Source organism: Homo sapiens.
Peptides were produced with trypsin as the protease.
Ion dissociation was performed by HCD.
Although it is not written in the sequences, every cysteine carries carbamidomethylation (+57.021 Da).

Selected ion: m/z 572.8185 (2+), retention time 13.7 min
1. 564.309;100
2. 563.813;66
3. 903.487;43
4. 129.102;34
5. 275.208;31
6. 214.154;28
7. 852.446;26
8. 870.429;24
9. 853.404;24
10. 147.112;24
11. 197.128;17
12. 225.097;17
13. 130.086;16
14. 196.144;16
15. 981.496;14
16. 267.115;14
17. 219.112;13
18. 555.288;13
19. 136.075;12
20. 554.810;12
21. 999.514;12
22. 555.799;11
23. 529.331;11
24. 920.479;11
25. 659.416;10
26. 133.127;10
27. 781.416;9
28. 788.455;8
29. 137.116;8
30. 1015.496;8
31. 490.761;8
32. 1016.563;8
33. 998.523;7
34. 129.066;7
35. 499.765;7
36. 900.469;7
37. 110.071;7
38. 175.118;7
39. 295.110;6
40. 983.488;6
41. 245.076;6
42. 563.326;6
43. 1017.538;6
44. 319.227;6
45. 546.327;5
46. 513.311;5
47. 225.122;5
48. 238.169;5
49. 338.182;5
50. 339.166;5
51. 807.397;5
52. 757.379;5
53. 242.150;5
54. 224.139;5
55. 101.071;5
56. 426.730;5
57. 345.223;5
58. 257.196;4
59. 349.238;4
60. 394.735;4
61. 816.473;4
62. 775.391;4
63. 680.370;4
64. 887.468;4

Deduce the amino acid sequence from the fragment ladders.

Charge 2+ and m/z 572.8185 put the neutral mass of the precursor at 1143.622 Da.

From the C-terminus, the y series, with water plus one proton (19.018) as its origin:
y1 147.112: +128.094 = K
y2 275.208: +128.096 = K
y4 546.327: +271.119 = possibly D + R
y5 659.416: +113.089 = L/I
y6 788.455: +129.039 = E
y7 903.487: +115.032 = D
y8 1016.563: +113.076 = L/I
From the final y ion to the full peptide (MH+): 128.07 = Q

In the b series, reading runs from the N-terminus and begins at a proton (1.007):
b2 242.150: +241.143 = possibly L/I + Q
b 870.429: +628.279 = a stretch that the mass alone does not identify
b 998.523: +128.094 = K
Final b -> MH+ less water: 128.10 = K

So far the sequence reads QLDEL[271.119 Da]KK, with masses in place of the unread parts. Any L could be I.

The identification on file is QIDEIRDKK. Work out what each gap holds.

Gap 271.119 -> RD (271.128)
Calculated mass 1143.625 Da; observed 1143.622 Da.

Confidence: 99%
Matched peaks: a_1 = 101.071, y_1-H2O = 129.102, y_1-NH3 = 130.086, y_1 = 147.112, a_2 = 214.154, b_2-H2O = 224.139, b_2-NH3 = 225.122, b_2 = 242.150, internal DE = 245.076, y_2-H2O = 257.196, y_2 = 275.208, b_3-H2O = 339.166, y_6²⁺ = 394.735, b_8-H2O²⁺ = 490.761, b_8²⁺ = 499.765, internal IRDK = 513.311, y_4 = 546.327, prec-H2O²⁺ = 563.813, prec-NH3²⁺ = 564.309, y_5 = 659.416, y_6 = 788.455, b_7-NH3 = 853.404, b_7 = 870.429, y_7 = 903.487, b_8-NH3 = 981.496, b_8 = 998.523, y_8 = 1016.563